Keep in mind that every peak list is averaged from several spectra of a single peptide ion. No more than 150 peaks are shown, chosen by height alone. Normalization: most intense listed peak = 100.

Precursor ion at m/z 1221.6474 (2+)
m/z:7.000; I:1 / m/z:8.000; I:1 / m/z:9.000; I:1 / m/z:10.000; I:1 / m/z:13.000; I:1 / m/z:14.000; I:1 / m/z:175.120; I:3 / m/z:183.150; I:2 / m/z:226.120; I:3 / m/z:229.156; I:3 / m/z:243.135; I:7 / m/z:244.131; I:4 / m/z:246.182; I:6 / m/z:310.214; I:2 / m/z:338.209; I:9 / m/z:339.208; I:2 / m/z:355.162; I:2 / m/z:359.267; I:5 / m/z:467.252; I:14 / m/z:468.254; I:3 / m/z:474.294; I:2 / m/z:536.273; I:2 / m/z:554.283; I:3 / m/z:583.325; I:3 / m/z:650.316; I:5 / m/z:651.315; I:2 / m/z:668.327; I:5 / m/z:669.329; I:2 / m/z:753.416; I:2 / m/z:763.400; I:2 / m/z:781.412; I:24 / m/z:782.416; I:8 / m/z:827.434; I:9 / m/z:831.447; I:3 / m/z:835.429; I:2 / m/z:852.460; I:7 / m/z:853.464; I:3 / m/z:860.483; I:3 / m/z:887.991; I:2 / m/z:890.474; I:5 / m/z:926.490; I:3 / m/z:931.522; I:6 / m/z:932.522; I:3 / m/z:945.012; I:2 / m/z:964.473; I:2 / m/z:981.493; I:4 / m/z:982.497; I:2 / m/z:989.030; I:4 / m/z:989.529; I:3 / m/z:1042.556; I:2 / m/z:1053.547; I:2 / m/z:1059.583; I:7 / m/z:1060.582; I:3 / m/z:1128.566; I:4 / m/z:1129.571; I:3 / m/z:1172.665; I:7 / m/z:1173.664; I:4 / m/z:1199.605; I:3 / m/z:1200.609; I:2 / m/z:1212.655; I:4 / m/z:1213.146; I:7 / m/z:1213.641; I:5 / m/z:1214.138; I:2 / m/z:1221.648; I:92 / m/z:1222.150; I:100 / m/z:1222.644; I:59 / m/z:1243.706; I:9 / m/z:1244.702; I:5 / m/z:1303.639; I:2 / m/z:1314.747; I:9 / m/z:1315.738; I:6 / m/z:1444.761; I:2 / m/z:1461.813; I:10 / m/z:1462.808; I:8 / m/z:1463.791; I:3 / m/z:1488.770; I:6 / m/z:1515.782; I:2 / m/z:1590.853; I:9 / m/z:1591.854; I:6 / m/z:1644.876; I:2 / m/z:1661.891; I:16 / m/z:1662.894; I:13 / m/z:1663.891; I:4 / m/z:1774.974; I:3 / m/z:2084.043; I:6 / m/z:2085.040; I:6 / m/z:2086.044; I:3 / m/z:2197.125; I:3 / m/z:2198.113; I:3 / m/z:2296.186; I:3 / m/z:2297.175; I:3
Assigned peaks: 229.156 y2-NH3; 243.135 internal LE; 246.182 y2; 310.214 a3; 338.209 b3; 339.208 b3 iso1; 359.267 y3; 467.252 b4; 468.254 b4 iso1; 474.294 y4; 536.273 b5-H2O; 554.283 b5; 650.316 b6-H2O; 651.315 b6-H2O iso1; 668.327 b6; 669.329 b6 iso1; 753.416 a7; 763.400 b7-H2O; 781.412 b7; 782.416 b7 iso1; 831.447 y15 2+; 835.429 b8-NH3; 860.483 y7; 887.991 y16 2+; 931.522 y8; 932.522 y8 iso1; 945.012 y17 2+; 964.473 b9-NH3; 981.493 b9; 982.497 b9 iso1; 1059.583 y9; 1060.582 y9 iso1; 1128.566 b10; 1129.571 b10 iso1; 1172.665 y10; 1173.664 y10 iso1; 1199.605 b11; 1200.609 b11 iso1; 1212.655 precursor-H2O 2+; 1213.146 precursor-H2O 2+ iso1; 1213.641 precursor-H2O 2+ iso2; 1214.138 precursor-H2O 2+ iso3; 1221.648 precursor 2+; 1222.150 precursor 2+ iso1; 1222.644 precursor 2+ iso2; 1243.706 y11; 1244.702 y11 iso1; 1314.747 y12; 1315.738 y12 iso1; 1461.813 y13; 1462.808 y13 iso1; 1463.791 y13 iso2; 1590.853 y14; 1591.854 y14 iso1; 1644.876 y15-NH3; 1661.891 y15; 1662.894 y15 iso1; 1663.891 y15 iso2; 1774.974 y16; 2084.043 b19; 2085.040 b19 iso1; 2086.044 b19 iso2; 2197.125 b20; 2198.113 b20 iso1; 2296.186 b21; 2297.175 b21 iso1
Leading candidate: Q[Gln->pyro-Glu]LLESNIAEFAALQATREDIVK (confidence 0.99)
Calculated monoisotopic mass: 2441.2802 Da
Explained intensity: 89%
Residues whose order the peaks leave open: Q1-L3, T16-E18

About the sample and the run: The material is from Escherichia coli. Frag. method: HCD.